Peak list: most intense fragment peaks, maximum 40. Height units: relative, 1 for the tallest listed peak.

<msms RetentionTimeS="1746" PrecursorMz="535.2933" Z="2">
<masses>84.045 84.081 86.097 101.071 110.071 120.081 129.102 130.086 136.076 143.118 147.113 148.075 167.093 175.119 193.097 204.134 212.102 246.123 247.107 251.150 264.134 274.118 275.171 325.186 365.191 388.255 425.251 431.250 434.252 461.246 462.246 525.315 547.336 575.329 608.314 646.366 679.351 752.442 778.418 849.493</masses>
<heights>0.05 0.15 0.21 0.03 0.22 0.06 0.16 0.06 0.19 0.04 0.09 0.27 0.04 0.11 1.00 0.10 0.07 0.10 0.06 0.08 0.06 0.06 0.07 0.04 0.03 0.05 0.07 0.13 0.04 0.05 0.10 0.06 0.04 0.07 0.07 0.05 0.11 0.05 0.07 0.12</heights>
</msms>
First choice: [Carbamidomethyl]-YPNLHLAGK (very likely)
PTMs: carbamidomethylation on the N-terminus; Share of listed intensity explained: 68%; Bonds covered: 7 of 8; Source protein: Penicillin-binding protein 1B (mrcB, P02919)
Labelled peaks: a1 = 193.10 | Imm-H = 110.07 | Imm-L/I = 86.10 | Imm-Y = 136.08 | y1-18 = 129.10 | Imm-K-17 = 84.08 | y8 = 849.49 | int(PNLH) = 462.25 | y2 = 204.13 | y1 = 147.11 | int(LH) = 251.15 | y3 = 275.17 | int(PNLHL) = 575.33 | y8^2 = 425.25 | int(PN) = 212.10 | y1-17 = 130.09 | y5 = 525.32 | y7 = 752.44 | int(PNLHLA) = 646.37 | y4 = 388.26 | int(PNL) = 325.19 | int(NLH) = 365.19

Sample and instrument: The specimen is from Escherichia coli. Digestion protease: trypsin. The instrument in this experiment was Q Exactive; ions were fragmented by HCD.